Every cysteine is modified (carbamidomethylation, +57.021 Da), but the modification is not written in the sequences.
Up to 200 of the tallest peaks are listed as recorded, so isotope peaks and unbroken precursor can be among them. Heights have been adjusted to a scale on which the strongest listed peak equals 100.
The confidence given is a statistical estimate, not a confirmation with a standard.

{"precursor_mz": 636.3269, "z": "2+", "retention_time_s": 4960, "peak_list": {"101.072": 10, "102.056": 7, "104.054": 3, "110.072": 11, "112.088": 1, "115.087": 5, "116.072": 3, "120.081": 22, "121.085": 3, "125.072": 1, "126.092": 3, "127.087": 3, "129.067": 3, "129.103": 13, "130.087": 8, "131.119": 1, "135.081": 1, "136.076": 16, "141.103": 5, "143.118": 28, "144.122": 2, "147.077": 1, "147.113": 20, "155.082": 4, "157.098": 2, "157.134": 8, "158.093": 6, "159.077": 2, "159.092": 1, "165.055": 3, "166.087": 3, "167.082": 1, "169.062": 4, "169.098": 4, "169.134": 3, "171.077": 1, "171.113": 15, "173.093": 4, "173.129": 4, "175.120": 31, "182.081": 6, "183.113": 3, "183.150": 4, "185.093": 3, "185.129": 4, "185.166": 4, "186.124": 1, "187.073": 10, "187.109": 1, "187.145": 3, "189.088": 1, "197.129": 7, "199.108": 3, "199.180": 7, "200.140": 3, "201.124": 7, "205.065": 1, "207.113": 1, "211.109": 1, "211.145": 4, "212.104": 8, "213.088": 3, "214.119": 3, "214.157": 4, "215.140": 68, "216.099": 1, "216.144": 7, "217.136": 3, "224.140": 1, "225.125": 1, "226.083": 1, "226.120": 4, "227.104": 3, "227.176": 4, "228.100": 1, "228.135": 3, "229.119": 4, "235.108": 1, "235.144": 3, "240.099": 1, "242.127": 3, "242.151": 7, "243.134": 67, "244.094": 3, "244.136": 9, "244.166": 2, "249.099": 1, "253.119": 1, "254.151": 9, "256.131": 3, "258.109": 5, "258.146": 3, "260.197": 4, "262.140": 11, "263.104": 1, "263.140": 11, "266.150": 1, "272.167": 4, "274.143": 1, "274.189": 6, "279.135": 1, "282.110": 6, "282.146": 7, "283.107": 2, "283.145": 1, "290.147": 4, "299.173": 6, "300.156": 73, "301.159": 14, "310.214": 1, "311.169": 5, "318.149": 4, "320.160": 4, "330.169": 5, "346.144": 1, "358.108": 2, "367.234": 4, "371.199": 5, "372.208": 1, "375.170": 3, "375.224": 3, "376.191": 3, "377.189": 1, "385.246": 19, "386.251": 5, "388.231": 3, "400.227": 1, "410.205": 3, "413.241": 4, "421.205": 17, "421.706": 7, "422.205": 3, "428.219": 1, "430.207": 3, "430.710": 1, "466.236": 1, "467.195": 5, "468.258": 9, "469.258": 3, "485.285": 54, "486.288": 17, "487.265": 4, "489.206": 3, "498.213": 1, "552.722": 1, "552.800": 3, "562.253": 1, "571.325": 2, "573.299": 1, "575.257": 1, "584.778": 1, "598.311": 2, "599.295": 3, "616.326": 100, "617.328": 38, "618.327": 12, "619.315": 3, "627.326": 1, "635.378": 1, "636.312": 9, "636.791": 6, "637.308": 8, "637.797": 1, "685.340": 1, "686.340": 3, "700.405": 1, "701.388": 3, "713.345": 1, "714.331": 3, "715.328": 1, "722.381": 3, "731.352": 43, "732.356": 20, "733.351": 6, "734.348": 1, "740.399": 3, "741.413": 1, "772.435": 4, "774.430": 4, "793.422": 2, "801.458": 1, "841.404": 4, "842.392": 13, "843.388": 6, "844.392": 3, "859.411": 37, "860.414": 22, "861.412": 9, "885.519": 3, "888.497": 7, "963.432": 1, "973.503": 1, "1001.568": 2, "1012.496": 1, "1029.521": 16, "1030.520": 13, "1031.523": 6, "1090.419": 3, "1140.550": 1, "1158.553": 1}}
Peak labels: 101.072 (imm. Q), 102.056 (imm. E), 104.054 (imm. M), 112.088 (imm. R-NH3), 143.118 (int. GI-CO), 144.122 (int. GI-CO 13C), 158.093 (y1-NH3), 159.077 (int. EG-CO), 169.062 (int. EG-H2O), 171.113 (int. GI), 175.120 (y1), 186.124 (int. NV-CO), 187.073 (int. EG), 212.104 (int. PN), 214.119 (int. NV), 214.157 (int. IQ-CO), 215.140 (a2), 216.099 (int. QN(+0.98)-CO), 216.144 (a2 13C), 225.125 (b2-H2O), 242.151 (int. IQ), 243.134 (b2), 244.094 (int. QN(+0.98)), 244.136 (b2 13C), 274.189 (y2), 282.146 (b3-H2O), 299.173 (int. GIQ), 300.156 (b3), 301.159 (b3 13C), 385.246 (a4), 386.251 (a4 13C), 388.231 (y3), 413.241 (b4), 428.219 (int. EGIQ), 430.207 (y7^2), 430.710 (y7^2 13C), 468.258 (y4-NH3), 469.258 (y4-NH3 13C), 485.285 (y4), 486.288 (y4 13C), 599.295 (y5-NH3), 616.326 (y5), 617.328 (y5 13C), 618.327 (y5 13C2), 627.326 (precursor-H2O^2), 714.331 (y6-NH3), 715.328 (y6-NH3 13C), 731.352 (y6), 732.356 (y6 13C), 842.392 (y7-NH3), 843.388 (y7-NH3 13C), 844.392 (y7-NH3 13C2), 859.411 (y7), 860.414 (y7 13C), 861.412 (y7 13C2), 1012.496 (y9-NH3), 1029.521 (y9), 1030.520 (y9 13C), 1031.523 (y9 13C2), 1140.550 (y10-H2O), 1158.553 (y10)
Putative peptide: IEGIQN(+0.98)MPNVR
Confidence in the match: 99%
Mods: deamidation on N6 | Elemental formula: C53H90N16O18S | Error: +4.1 ppm | Explained intensity: 63% | Backbone bonds with an ion: 10 of 10

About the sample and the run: This sample is of Homo sapiens origin. Recorded for this sample: method: Q Exactive, LC-MS/MS. Digestion was done with trypsin. Fragmentation by HCD.